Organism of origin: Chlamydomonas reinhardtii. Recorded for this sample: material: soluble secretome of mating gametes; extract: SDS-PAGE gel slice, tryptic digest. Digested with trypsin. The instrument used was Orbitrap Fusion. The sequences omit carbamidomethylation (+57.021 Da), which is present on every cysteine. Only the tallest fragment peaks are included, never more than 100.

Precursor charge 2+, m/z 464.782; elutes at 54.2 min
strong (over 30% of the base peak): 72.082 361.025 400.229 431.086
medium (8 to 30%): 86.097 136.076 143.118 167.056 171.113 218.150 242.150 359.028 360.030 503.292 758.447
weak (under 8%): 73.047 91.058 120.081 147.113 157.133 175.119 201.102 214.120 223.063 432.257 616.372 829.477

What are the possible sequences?
VAAALAAVSR (99%)

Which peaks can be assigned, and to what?
immonium V: 72.08
immonium L/I: 86.10
a2: 143.12
b2: 171.11
y1: 175.12
AAA internal: 214.12
b3: 242.15
y4: 432.26
y5: 503.29
y6: 616.37
y8: 758.45
y9: 829.48

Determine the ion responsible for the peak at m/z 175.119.
What appears at m/z 175.119 is y1, namely the last residue (R), charge 1+.

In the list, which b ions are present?
b2 and b3.